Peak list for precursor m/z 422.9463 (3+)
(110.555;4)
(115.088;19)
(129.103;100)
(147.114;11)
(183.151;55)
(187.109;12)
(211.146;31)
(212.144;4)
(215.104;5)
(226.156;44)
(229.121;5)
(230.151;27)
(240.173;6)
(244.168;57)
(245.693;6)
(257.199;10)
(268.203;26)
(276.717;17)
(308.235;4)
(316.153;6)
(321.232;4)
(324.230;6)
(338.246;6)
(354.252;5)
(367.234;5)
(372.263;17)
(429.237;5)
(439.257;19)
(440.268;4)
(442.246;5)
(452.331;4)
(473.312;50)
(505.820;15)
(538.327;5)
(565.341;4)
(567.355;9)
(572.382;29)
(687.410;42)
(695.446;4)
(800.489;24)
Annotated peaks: 147.114 y1 +K; 244.168 y2 +P; 372.263 y3 +K; 473.312 y4 +T; 572.382 y5 +V; 687.410 y6 +D; 800.489 y7 +L; 505.820 y9²⁺ +PI; 257.199 b2 +KK; 129.103 b2²⁺; 354.252 b3 +P; 695.446 b6 +ILD; 226.156 y2-H2O; 240.173 b2-NH3; 183.151 int PI-CO; 187.109 int DV-CO; 211.146 int PI; 215.104 int DV; 229.121 int LD; 230.151 int TK; 316.153 int DVT; 324.230 int PIL; 429.237 int LDVT; 439.257 int PILD; 538.327 int PILDV
Possible sequences:
1. KKPILDVTKPK (99%)
Calculated mass: 1265.8071 Da; Source protein: Leucine zipper transcription factor-like protein 1 (LZTFL1, Q9NQ48); Order not shown by the fragments: none

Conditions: The sample was prepared from Homo sapiens. Fragmentation | HCD.